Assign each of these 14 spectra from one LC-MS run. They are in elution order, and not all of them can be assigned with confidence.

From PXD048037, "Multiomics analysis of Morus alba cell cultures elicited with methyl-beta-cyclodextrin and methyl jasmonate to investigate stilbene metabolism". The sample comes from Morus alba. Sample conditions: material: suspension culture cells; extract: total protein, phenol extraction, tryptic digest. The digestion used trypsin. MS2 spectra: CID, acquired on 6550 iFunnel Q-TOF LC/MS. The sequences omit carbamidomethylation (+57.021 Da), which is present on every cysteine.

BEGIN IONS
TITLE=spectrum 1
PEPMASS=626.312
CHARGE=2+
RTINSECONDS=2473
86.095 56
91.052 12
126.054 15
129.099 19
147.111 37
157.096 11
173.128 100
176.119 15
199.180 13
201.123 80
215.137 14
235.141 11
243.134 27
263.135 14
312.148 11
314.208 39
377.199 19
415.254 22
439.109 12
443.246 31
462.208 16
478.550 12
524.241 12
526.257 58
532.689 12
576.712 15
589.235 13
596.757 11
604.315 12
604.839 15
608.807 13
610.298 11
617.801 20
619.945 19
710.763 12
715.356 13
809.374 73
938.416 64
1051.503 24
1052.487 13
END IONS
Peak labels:
- imm L/I, 86.10
- y1, 147.11
- GV internal, 157.10
- a2, 173.13
- b2, 201.12
- LE internal, 243.13
- b3, 314.21
- y3, 377.20
- a4, 415.25
- b4, 443.25
- y4, 524.24
- y9^2, 526.26
- prec-NH3^2, 617.80
- y7, 809.37
- y8, 938.42
- y9, 1051.50
Peptide: SLLEGVEM[+15.9949]TEK
Certainty: 0.99
Lower-ranked matches: none in contention
Backbone bonds with an ion: 6 of 10 | Observed mass: 1250.609 Da

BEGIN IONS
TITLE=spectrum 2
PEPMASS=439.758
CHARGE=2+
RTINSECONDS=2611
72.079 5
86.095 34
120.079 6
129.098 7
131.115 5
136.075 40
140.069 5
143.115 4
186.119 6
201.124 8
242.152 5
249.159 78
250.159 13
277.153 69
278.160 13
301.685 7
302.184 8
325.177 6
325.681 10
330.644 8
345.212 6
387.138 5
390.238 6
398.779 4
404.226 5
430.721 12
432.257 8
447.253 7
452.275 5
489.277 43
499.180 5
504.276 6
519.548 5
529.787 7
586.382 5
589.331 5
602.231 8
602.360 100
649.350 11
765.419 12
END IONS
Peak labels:
- imm L/I, 86.10
- imm Y, 136.08
- LS internal, 201.12
- a2, 249.16
- b2, 277.15
- y6^2, 301.69
- b3, 390.24
- y4, 432.26
- b4, 447.25
- y5, 489.28
- b5, 504.28
- y6, 602.36
- y7, 765.42
Peptide: LYIGGLSR
Certainty: 0.98
Lower-ranked matches: none in contention
Backbone bonds with an ion: 5 of 7 | Observed mass: 877.501 Da

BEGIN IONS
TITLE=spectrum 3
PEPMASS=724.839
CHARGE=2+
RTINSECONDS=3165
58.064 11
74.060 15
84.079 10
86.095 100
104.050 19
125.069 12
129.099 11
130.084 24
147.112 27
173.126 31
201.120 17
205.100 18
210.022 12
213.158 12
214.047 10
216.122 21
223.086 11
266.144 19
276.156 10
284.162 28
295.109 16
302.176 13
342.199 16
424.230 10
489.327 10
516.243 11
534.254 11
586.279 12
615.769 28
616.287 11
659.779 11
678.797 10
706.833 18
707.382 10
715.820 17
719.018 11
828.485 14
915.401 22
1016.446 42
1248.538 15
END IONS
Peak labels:
- imm T, 74.06
- imm K-NH3, 84.08
- imm L/I, 86.10
- imm M, 104.05
- y1-NH3, 130.08
- y1, 147.11
- a2, 173.13
- b2, 201.12
- y2, 276.16
- b3-H2O, 284.16
- b5-H2O, 516.24
- b5, 534.25
- y4, 586.28
- y10-H2O^2, 615.77
- y11-NH3^2, 659.78
- prec-H2O^2, 715.82
- y7, 915.40
- y8, 1016.45
- y10, 1248.54
Peptide: ISTMTAEEYFEK
Certainty: 0.99
Lower-ranked matches: none in contention
Backbone bonds with an ion: 6 of 11 | Observed mass: 1447.663 Da

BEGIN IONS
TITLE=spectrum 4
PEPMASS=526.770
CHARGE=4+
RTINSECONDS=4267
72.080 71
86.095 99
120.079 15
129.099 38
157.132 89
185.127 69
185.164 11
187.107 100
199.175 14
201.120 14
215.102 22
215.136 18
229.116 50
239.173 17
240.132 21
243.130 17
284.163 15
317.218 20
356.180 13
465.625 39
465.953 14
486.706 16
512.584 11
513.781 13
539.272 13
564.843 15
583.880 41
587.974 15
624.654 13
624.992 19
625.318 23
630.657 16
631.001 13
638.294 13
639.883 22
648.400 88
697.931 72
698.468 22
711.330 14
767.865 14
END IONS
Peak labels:
- imm V, 72.08
- imm L/I, 86.10
- imm F, 120.08
- a2, 187.11
- b2, 215.10
- b10-H2O^2, 539.27
- y16^3, 630.66
- y12^2, 711.33
- y13^2, 767.87
Peptide: DVELLISHGMTHSFYLNK
Certainty: 0.60
Lower-ranked matches: something unlisted - 0.40
Observed mass: 2103.051 Da

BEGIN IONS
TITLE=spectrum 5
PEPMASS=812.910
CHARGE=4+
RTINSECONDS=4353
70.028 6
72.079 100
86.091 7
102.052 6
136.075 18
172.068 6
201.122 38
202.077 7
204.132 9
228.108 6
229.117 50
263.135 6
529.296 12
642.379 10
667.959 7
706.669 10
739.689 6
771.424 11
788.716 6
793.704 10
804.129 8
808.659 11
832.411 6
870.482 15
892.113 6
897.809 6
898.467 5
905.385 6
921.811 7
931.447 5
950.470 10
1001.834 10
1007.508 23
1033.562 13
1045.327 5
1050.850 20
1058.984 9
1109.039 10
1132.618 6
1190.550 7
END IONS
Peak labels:
- imm V, 72.08
- imm Y, 136.08
- a2, 201.12
- y2, 204.13
- b2, 229.12
- VY internal, 263.14
- y5, 529.30
- y6, 642.38
- y7, 771.42
- b23^3, 793.70
- prec-NH3^4, 808.66
- y8, 870.48
- y25^3, 897.81
- y27^3, 950.47
- y29^3, 1007.51
- y9, 1033.56
- b21^2, 1058.98
- y10, 1132.62
Peptide: VEGNSATVGITDHAQDHLGDVVYVELPEVGK
Certainty: 0.90
Lower-ranked matches: none in contention
Backbone bonds with an ion: 10 of 30 | Observed mass: 3247.611 Da

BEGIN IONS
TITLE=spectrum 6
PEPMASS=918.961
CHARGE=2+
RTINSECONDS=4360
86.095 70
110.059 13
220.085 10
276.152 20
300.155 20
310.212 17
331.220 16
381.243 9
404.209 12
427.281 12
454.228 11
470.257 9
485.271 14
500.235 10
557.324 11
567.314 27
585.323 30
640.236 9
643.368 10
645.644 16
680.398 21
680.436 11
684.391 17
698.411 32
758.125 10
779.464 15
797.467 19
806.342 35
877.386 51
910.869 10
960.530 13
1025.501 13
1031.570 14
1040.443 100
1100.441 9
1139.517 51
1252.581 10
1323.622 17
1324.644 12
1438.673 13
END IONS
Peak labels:
- imm L/I, 86.10
- y2, 276.15
- LAD internal, 300.16
- b3-H2O, 310.21
- b4-H2O, 381.24
- y4, 404.21
- a6, 557.32
- b6-H2O, 567.31
- b6, 585.32
- b7-H2O, 680.40
- b7, 698.41
- b8-H2O, 779.46
- b8, 797.47
- y7, 806.34
- y8, 877.39
- b9, 960.53
- b10, 1031.57
- y9, 1040.44
- y10, 1139.52
- y11, 1252.58
- y12, 1323.62
- y13, 1438.67
Peptide: LTLADALVYACNQGAEK
Certainty: 0.99
Lower-ranked matches: none in contention
Backbone bonds with an ion: 9 of 16 | Observed mass: 1835.907 Da

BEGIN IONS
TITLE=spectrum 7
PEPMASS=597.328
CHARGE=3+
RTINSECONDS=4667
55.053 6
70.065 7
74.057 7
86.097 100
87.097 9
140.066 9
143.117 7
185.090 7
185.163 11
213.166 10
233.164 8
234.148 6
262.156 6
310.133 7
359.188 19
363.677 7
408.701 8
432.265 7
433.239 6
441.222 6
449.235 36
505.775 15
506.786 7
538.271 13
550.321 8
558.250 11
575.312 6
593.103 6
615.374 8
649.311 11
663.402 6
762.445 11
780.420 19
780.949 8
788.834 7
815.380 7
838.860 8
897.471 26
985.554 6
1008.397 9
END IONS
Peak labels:
- imm P, 70.07
- imm L/I, 86.10
- y3, 359.19
- y8^2, 449.24
- y9^2, 505.78
- PPELI internal, 550.32
- b6-H2O, 649.31
- PPELIL internal, 663.40
- b7, 780.42
- y8, 897.47
Peptide: ETPPELILPDNVLPDK
Certainty: 0.60
Lower-ranked matches: something unlisted - 0.40
Observed mass: 1788.962 Da

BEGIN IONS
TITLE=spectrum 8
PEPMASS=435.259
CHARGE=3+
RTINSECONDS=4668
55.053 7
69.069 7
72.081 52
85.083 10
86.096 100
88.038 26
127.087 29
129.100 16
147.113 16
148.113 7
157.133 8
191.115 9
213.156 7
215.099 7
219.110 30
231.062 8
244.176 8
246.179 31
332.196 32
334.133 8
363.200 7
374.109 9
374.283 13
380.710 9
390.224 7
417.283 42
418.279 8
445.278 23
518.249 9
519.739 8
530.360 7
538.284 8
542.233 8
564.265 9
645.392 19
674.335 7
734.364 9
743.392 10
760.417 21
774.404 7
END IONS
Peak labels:
- imm L/I, 86.10
- imm D, 88.04
- y1, 147.11
- y3, 332.20
- y7^2, 380.71
- y4, 445.28
- y6, 645.39
- y7-NH3, 743.39
- y7, 760.42
Peptide: KISSKDSLLANK
Certainty: 0.90
Lower-ranked matches: none in contention
Backbone bonds with an ion: 5 of 11 | Observed mass: 1302.755 Da

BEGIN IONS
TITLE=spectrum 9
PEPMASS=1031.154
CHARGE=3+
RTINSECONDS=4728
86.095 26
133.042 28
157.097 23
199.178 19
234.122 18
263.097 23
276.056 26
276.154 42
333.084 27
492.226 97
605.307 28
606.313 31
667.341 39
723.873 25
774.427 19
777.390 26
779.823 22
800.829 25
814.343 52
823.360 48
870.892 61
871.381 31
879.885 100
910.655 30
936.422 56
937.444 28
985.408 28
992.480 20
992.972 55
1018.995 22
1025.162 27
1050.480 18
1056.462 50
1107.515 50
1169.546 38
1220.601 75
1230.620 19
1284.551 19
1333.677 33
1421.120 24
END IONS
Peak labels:
- imm L/I, 86.10
- imm C(cam), 133.04
- y2, 276.15
- GCD internal, 333.08
- y4, 492.23
- y5, 605.31
- y12^2, 667.34
- y13^2, 723.87
- y7, 777.39
- b13^2, 779.82
- b14-H2O^2, 814.34
- b15-H2O^2, 870.89
- b15^2, 879.89
- b16^2, 936.42
- y9, 992.48
- b17^2, 992.97
- prec-H2O^3, 1025.16
- b18^2, 1050.48
- b8, 1056.46
- y10, 1107.52
- b9, 1169.55
- y11, 1220.60
- y12, 1333.68
- y25^2, 1421.12
Peptide: LHFHDCFVIGCDGSLLLDNTATIESEK
Certainty: 0.90
Lower-ranked matches: none in contention
Backbone bonds with an ion: 13 of 26 | Observed mass: 3090.440 Da

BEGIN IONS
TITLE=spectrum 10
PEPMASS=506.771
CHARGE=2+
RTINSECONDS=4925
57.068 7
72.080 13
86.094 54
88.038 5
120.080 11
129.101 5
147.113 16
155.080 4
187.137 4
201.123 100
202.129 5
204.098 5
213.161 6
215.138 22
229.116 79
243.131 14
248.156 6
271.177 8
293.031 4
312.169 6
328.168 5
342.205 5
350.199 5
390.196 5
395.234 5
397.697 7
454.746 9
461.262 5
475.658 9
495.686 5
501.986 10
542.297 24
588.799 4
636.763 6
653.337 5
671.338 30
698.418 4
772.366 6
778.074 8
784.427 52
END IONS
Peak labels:
- imm L/I, 86.09
- a1, 88.04
- imm F, 120.08
- y1-H2O, 129.10
- y1, 147.11
- a2, 201.12
- b2, 229.12
- y2, 248.16
- b3, 342.21
- y3, 395.23
- y4, 542.30
- y5-H2O, 653.34
- y5, 671.34
- y6, 784.43
Peptide: DLLEFFTK
Certainty: 0.99
Lower-ranked matches: none in contention
Backbone bonds with an ion: 6 of 7 | Observed mass: 1011.527 Da

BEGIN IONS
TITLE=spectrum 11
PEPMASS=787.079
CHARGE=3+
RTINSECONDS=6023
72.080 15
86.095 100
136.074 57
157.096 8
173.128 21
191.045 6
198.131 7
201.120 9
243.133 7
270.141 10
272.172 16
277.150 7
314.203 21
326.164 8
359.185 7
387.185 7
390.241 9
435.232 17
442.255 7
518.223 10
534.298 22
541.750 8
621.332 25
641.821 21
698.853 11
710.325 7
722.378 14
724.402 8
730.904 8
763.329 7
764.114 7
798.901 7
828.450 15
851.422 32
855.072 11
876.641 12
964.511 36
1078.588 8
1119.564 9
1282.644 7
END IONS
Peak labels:
- imm V, 72.08
- imm L/I, 86.10
- imm Y, 136.07
- a2, 173.13
- b2, 201.12
- LE internal, 243.13
- y2, 272.17
- b3, 314.20
- SDAL internal, 387.19
- y3, 435.23
- b4, 442.26
- y4, 534.30
- y5, 621.33
- y6, 722.38
- b8, 828.45
- y7, 851.42
- y8, 964.51
- b10, 1119.56
- b11, 1282.64
Peptide: SLLQSDALYQYILETSVYPR
Certainty: 0.99
Lower-ranked matches: none in contention
Backbone bonds with an ion: 13 of 19 | Observed mass: 2358.215 Da

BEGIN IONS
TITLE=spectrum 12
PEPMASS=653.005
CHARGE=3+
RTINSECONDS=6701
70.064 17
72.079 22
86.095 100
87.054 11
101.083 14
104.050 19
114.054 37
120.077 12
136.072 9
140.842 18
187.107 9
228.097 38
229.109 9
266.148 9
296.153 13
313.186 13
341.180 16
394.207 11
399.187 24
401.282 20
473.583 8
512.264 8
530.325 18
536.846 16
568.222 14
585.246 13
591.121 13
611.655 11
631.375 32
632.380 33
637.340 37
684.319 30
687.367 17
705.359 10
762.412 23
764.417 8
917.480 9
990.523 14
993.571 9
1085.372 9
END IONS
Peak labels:
- imm P, 70.06
- imm V, 72.08
- imm L/I, 86.10
- imm N, 87.05
- imm M, 104.05
- b1, 114.05
- SV internal, 187.11
- b2, 228.10
- a3, 313.19
- b3, 341.18
- DVPS internal, 399.19
- y3, 401.28
- y4, 530.33
- b5-NH3, 568.22
- b5, 585.25
- y5, 631.38
- y11^2, 637.34
- b6, 684.32
- y6, 762.41
- y8, 990.52
Peptide: [+42.0106]-ANLEDVPSVDLMTELLR
Certainty: 0.99
Lower-ranked matches: none in contention
Backbone bonds with an ion: 10 of 16 | Observed mass: 1955.993 Da

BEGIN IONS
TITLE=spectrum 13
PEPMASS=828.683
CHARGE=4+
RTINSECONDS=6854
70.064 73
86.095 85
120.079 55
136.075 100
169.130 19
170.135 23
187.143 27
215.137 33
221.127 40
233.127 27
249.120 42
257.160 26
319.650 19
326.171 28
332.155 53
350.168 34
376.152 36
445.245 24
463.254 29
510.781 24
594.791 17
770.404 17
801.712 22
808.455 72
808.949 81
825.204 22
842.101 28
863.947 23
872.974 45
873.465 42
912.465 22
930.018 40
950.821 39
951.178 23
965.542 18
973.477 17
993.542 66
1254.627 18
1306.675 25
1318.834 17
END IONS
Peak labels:
- imm P, 70.06
- imm L/I, 86.10
- imm F, 120.08
- imm Y, 136.08
- TL-CO internal, 187.14
- TL internal, 215.14
- a2, 221.13
- b2, 249.12
- y2-H2O, 257.16
- LPD internal, 326.17
- b3-H2O, 332.16
- b3, 350.17
- PYD internal, 376.15
- b4-H2O, 445.25
- b4, 463.25
- b7-H2O, 770.40
- y14^2, 808.46
- y22^3, 842.10
- y15^2, 872.97
- y18^2, 993.54
- y11, 1306.68
Peptide: TFTLPDLPYDYGALEPVISAEIMLLHHQK
Certainty: 0.90
Lower-ranked matches: none in contention
Backbone bonds with an ion: 8 of 28 | Observed mass: 3310.703 Da

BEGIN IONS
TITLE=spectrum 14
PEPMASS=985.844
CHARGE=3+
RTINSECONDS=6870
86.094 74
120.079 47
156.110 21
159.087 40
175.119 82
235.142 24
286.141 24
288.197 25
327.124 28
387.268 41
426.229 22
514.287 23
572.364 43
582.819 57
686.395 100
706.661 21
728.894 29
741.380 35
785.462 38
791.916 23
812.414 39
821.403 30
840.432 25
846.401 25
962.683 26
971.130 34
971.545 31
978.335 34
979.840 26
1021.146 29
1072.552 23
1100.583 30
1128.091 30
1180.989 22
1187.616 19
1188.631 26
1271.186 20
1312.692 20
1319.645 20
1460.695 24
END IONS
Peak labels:
- imm L/I, 86.09
- imm F, 120.08
- y1, 175.12
- GEV internal, 286.14
- y3, 387.27
- y6, 686.40
- b7, 741.38
- y7, 785.46
- b8, 812.41
- y8, 971.55
- prec-H2O^3, 979.84
- y20^2, 1072.55
- y9, 1100.58
- y10, 1187.62
- y13, 1460.70
Peptide: LGEVQDVAPVVGFLASDASEWVNGQVIR
Certainty: 0.90
Lower-ranked matches: none in contention
Backbone bonds with an ion: 10 of 27 | Observed mass: 2954.510 Da